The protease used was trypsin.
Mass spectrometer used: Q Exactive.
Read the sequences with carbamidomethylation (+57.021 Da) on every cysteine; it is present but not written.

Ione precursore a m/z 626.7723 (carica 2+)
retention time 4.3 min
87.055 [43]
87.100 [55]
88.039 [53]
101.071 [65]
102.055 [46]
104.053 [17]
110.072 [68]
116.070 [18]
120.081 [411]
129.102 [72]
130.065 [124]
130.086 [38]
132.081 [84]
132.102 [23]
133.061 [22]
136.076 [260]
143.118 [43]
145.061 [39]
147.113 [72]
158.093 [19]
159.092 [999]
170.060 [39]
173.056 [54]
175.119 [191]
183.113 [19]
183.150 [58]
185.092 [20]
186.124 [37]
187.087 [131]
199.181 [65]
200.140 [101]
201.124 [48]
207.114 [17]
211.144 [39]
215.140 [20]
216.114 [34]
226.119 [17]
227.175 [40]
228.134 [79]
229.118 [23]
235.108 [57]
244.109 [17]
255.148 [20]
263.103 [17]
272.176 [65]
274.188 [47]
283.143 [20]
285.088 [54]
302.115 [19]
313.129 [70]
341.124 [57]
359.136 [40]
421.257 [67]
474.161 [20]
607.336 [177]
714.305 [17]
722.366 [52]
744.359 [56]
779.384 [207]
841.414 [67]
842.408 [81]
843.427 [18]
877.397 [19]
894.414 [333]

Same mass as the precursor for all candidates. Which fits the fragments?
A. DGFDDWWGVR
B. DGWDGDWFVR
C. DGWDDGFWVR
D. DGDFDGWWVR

It is B, DGWDGDWFVR.

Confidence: 0.99
Annotated peaks:
mz,ion
159.092,immonium W
120.081,immonium F
894.414,y7
779.384,y6
175.119,y1
607.336,y4
421.257,y3
341.124,b3-18
173.056,b2
88.039,a1
722.366,y5
274.188,y2
359.136,b3
145.061,a2
216.114,GW-28 internal
474.161,b4
302.115,WD internal
158.093,y1-17
244.109,GW internal